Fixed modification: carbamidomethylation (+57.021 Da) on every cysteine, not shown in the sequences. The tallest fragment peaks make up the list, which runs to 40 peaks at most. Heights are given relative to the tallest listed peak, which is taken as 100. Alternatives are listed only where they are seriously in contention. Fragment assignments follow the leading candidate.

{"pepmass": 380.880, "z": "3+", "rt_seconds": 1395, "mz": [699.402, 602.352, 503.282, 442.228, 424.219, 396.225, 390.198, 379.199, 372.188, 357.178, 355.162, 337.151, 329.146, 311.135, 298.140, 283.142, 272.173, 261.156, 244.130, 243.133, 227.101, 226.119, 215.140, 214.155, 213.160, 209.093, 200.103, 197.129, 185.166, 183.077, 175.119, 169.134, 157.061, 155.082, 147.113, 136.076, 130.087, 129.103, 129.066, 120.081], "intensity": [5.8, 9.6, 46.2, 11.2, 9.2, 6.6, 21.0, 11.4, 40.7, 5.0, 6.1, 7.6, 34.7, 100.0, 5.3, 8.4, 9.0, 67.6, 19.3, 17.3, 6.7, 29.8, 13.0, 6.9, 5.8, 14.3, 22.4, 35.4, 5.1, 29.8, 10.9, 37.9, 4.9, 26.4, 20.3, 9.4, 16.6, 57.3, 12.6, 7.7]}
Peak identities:
| m/z | ion |
|---|---|
| 311.14 | b3-H2O |
| 261.16 | y2 |
| 129.10 | y1-H2O |
| 503.28 | y4 |
| 372.19 | y3-H2O |
| 169.13 | PV-CO internal |
| 197.13 | PV internal |
| 329.15 | b3 |
| 183.08 | b2-H2O |
| 200.10 | AQ internal |
| 390.20 | y3 |
| 147.11 | y1 |
| 244.13 | y2-NH3 |
| 243.13 | IE internal |
| 130.09 | y1-NH3 |
| 215.14 | IE-CO internal |
| 442.23 | b4 |
| 602.35 | y5 |
| 424.22 | b4-H2O |
| 213.16 | VI internal |
| 699.40 | y6 |
| 185.17 | VI-CO internal |
| 357.18 | IEN internal |
Proposed sequence: EAQLPVIENK (very strong, 99%)
Formula: C50H85N13O17
Calculated mass: 1139.6186 Da
Matched intensity: 77%
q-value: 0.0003
Observed mass: 1139.618 Da
Order not shown by the fragments: E1-Q3

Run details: Organism of origin: Homo sapiens. Recorded for this sample: material: serum; clinical group: HLA-conferred type 1 diabetes risk; time: time of delivery. Enzyme: trypsin. Mass spectrometer: Q Exactive HF. Fragmentation method: HCD.